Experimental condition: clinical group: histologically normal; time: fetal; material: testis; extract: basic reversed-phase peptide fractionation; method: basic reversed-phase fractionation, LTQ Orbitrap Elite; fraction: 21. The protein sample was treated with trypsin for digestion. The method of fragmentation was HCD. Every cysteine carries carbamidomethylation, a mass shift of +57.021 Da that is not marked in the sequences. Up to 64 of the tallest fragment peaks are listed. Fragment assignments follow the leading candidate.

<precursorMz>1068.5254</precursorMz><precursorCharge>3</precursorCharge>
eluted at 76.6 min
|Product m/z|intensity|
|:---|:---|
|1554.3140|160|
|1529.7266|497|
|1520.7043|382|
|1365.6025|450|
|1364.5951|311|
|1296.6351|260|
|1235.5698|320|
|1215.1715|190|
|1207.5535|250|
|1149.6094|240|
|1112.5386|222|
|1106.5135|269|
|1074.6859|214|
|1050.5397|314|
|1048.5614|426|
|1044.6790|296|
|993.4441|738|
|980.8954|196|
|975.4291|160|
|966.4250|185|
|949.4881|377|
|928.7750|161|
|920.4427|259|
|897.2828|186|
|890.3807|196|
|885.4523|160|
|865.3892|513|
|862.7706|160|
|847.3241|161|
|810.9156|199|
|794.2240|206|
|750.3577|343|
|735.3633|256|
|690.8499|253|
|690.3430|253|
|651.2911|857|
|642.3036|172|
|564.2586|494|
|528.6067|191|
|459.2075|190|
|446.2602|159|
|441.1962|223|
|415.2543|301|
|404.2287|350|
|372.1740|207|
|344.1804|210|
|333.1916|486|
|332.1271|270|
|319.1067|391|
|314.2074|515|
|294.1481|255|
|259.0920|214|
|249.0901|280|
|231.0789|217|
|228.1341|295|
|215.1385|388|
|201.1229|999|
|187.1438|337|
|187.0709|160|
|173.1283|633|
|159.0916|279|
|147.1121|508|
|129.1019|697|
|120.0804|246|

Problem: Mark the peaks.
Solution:
imm F 120.08
y1-H2O 129.10
y1 147.11
imm W 159.09
a2 173.13
int IT-CO 187.14
b2 201.12
int IT 215.14
int TM(+15.99)-H2O 231.08
int TM(+15.99) 249.09
int EE 259.09
b3 314.21
int SCA 319.11
y2 333.19
int TLE 344.18
int LEE 372.17
y3 404.23
b4 415.25
int ESLE 459.21
y4 564.26
y5 651.29
b13-H2O++ 690.34
b13-H2O++ isotope 690.85
y6 750.36
y7 865.39
b9 949.49
y8-H2O 975.43
y8 993.44
b10 1048.56
b11 1149.61
y10 1235.57
b12 1296.64
b27-NH3++ 1520.70

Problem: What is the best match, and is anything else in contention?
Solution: SLITSDKGFVTM(+15.99)TLESLEEIQDVSCAWK
Estimated probability: 0.99
Runners-up: -